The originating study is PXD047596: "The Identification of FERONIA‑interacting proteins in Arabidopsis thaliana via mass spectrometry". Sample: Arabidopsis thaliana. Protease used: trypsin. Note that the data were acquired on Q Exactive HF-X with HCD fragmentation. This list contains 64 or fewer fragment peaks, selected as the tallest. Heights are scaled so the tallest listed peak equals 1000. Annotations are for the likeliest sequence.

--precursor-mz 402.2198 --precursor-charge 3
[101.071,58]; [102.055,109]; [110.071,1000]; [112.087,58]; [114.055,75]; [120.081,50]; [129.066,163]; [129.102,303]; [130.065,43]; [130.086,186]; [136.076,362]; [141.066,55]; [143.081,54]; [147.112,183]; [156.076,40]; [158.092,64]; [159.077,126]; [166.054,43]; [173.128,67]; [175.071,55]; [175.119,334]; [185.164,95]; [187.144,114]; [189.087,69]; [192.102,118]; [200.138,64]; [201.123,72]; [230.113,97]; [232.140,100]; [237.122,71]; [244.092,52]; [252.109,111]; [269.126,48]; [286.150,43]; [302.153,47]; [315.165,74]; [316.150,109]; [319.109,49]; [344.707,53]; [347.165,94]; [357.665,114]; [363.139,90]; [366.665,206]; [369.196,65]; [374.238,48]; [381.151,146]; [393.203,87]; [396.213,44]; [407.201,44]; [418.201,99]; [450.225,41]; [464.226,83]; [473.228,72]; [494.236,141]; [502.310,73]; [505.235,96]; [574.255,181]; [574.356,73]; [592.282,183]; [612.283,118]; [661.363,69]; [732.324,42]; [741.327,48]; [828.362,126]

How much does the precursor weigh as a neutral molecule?
1203.638 Da, calculated as (m/z − 1.00728) × 3.

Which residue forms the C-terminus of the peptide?
Lysine [K].

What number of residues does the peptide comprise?
Length: 10 residues.

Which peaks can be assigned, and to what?
y1 (147.112), y3 (374.238), y5 (574.356), b2 (252.109), b3 (381.151), b4 (494.236), b5++ (316.150), b8++ (473.228), y1-H2O (129.102), y1-NH3 (130.086), b3-H2O (363.139), b6-H2O++ (357.665), b7-H2O++ (407.201), b8-H2O++ (464.226), parent-H2O+++ (396.213), int(TVN) (315.165), imm. E (102.055), imm. H (110.071)

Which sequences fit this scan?
1. HNEIHTVNIK 99%

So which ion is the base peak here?
Peak at m/z 110.071, assigned imm. H: the immonium ion of histidine.

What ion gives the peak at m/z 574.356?
m/z 574.356 is identified as y5, representing the last 5 residues (TVNIK), charge 1+.